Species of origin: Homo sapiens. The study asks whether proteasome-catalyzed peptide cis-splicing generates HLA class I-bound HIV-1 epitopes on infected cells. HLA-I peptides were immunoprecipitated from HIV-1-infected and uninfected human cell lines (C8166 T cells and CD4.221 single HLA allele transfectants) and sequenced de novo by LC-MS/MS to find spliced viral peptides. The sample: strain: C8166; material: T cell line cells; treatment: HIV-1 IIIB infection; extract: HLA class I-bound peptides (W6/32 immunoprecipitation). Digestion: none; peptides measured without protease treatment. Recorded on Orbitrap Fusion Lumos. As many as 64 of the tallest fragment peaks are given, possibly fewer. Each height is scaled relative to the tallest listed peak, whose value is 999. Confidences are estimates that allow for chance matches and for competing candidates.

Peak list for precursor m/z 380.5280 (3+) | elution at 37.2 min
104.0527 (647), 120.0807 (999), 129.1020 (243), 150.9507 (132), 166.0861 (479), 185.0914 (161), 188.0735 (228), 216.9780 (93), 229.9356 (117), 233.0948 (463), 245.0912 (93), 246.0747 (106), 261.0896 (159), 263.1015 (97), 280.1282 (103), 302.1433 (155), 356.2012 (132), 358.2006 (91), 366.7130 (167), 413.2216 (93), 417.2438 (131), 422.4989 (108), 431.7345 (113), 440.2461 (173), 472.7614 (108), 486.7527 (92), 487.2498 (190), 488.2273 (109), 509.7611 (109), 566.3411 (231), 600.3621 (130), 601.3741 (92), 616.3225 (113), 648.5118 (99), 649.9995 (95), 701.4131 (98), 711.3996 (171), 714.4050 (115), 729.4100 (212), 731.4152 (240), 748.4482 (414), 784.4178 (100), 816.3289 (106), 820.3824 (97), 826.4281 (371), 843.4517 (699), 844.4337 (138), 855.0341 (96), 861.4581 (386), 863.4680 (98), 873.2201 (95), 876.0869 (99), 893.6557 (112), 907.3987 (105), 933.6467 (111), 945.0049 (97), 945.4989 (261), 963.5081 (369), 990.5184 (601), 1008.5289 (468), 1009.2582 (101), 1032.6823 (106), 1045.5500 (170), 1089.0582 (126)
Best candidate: MEMARKINF
Confidence: 0.99
Monoisotopic mass: 1138.5627 Da | Share of listed intensity explained: 40% | Bond coverage: 5 of 8 | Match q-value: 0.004 | Protein's organism: Homo sapiens
Interpreted peaks:
166.0861	y1+
280.1282	y2+
748.4482	y6+
440.2461	y7++
1008.5289	y8+
261.0896	b2+
263.1015	y2-NH3+
731.4152	y6-NH3+
431.7345	y7-NH3++
990.5184	y8-H2O+
233.0948	a2+
488.2273	int EMAR
104.0527	imm. M
120.0807	imm. F